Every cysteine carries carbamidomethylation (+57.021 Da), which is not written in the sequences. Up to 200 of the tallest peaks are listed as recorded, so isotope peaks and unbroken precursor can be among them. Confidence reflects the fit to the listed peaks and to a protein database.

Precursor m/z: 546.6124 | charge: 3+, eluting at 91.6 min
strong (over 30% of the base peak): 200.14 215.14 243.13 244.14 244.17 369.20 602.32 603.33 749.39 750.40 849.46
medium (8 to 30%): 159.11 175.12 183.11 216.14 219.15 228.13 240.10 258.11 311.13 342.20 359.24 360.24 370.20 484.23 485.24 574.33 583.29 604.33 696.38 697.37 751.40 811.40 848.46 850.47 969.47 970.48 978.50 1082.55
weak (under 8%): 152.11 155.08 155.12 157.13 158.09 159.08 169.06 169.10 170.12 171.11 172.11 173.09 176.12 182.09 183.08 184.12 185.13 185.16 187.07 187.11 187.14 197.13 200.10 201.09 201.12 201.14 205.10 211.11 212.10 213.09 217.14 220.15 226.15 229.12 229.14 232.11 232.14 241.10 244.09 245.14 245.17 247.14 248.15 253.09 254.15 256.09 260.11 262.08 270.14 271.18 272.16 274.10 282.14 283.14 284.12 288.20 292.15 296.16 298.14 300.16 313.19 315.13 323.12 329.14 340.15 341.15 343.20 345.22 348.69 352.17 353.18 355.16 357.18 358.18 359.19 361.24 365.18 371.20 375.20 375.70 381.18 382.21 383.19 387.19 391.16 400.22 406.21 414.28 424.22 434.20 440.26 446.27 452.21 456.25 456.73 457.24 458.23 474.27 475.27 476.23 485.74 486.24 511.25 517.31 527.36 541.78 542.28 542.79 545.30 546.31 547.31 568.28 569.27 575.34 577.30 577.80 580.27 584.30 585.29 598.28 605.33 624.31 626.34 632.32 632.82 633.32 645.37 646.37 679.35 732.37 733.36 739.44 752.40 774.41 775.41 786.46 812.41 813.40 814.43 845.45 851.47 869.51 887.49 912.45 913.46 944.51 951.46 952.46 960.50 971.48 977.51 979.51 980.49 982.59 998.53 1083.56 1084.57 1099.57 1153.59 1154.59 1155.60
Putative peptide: NLEQALGTDLVDHGR
Assignment confidence: confident, 99%
Mass error: -0.9 ppm
Bonds covered: 13 of 14
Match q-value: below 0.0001
From protein: Transcriptional regulator, LysR family (SPO0980, Q5LUS3)
Location: 41-55
Peak labels: 200.14 -> a2, 369.20 -> y3, 175.12 -> y1, 969.47 -> y9, 484.23 -> y4, 970.48 -> y9 13C, 228.13 -> b2, 311.13 -> EQA-H2O internal, 583.29 -> y5, 485.24 -> b4, 696.38 -> y6, 370.20 -> y3 13C, 811.40 -> y7, 1082.55 -> y10, 232.14 -> y2, 211.11 -> b2-NH3, 1083.56 -> y10 13C, 357.18 -> b3, 329.14 -> EQA internal, 912.45 -> y8, 971.48 -> y9 13C2, 201.14 -> a2 13C, 541.78 -> y10++, 812.41 -> y7 13C, 1153.59 -> y11, 584.30 -> y5 13C, 1154.59 -> y11 13C, 632.82 -> y12-NH3++, 542.28 -> y10++ 13C, 158.09 -> y1-NH3, 951.46 -> y9-H2O, 387.19 -> LGTD internal, 256.09 -> GTD-H2O internal, 254.15 -> LGT-H2O internal, 633.32 -> y12-NH3++ 13C, 486.24 -> b4 13C, 913.46 -> y8 13C, 176.12 -> y1 13C, 952.46 -> y9-H2O 13C, 348.69 -> y6++, 679.35 -> y6-NH3, 577.30 -> y11++, 457.24 -> a4, 1084.57 -> y10 13C2, 274.10 -> GTD internal, 340.15 -> b3-NH3, 352.17 -> y3-NH3, 358.18 -> b3 13C, 1155.60 -> y11 13C2, 813.40 -> y7 13C2, 542.79 -> y10++ 13C2, 632.32 -> y12-H2O++, 456.73 -> y8++, 577.80 -> y11++ 13C, 313.19 -> QAL internal, 272.16 -> LGT internal, 406.21 -> y7++, 292.15 -> y5++, 229.14 -> b2 13C
Looks chimeric with: LEVFGADALR/2 at m/z 545.80, with 243.13 -> b2, 288.20 -> y2, 342.20 -> b3, 359.24 -> y3, 545.30 -> y5, 602.32 -> y6, 749.39 -> y7, 848.46 -> y8, 977.51 -> y9

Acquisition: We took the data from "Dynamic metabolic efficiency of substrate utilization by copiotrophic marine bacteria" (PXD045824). Organisms in this study: Alteromonas macleodii and Ruegeria pomeroyi DSS-3. Sample conditions: strain: DSS-3; material: cells; medium: acetate. Protein cleavage by trypsin. Instrument used: Orbitrap Fusion.